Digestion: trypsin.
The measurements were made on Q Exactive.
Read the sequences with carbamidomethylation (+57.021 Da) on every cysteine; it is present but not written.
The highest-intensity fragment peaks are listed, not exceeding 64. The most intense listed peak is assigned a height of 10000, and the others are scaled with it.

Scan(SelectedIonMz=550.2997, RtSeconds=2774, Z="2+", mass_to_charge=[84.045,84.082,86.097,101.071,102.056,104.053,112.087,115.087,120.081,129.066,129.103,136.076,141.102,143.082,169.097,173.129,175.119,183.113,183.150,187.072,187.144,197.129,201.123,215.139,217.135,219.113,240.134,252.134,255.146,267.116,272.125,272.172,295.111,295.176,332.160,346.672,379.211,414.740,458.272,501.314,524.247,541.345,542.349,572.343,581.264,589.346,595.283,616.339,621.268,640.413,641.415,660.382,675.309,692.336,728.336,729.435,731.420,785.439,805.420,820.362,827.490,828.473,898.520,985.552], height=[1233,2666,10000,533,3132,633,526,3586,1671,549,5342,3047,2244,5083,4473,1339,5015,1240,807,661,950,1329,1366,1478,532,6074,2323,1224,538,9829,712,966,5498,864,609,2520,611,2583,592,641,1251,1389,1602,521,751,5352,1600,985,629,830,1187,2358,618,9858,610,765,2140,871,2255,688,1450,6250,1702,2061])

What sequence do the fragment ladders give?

Precursor at m/z 550.2997 and 2+, hence neutral mass 1098.585 Da.

y ladder from the C-terminus, baseline water + proton = 19.018:
y1 175.119: +156.101 = R
y3 379.211: +204.092 = a gap that may be F + G (this step gives no order)
y5 589.346: +210.135 = a gap that may be L/I + P (this step gives no order)
y6 660.382: +71.036 = A
y7 731.420: +71.038 = A
y8 828.473: +97.053 = P
The last y ion falls 271.12 short of MH+, which corresponds to a gap that may be D + R (this step gives no order)

Beginning at a proton (1.007), read the b ions from the N-terminus:
b2 143.082: +142.075 = a gap consistent with A + A
b3 272.125: +129.043 = E

The steps fix [142.075]EPAA[210.135][204.092]R, where a mass stands for residues that they leave open.

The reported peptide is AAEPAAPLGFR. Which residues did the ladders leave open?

142.075: AA, 142.074 by calculation
210.135: PL, 210.137 by calculation
204.092: GF, 204.090 by calculation
Whole peptide: calculated 1098.582 Da, measured 1098.585.

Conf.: almost certain, 99%
Explained peaks: {"y1": 175.119, "y3": 379.211, "y5": 589.346, "y5 2+": 295.176, "y6": 660.382, "y7": 731.420, "y8": 828.473, "y8 2+": 414.740, "b2": 143.082, "b3": 272.125, "a2": 115.087, "int PAA": 240.134, "E-H2O immonium": 84.045, "L/I immonium": 86.097, "E immonium": 102.056, "R-NH3 immonium": 112.087, "F immonium": 120.081}
Further peaks fit a co-eluting peptide: SHGVAEFVAQEEMGR, charge 3, m/z 549.59; its peaks: b6 581.264, y5 621.268, b7 728.336, y7 820.362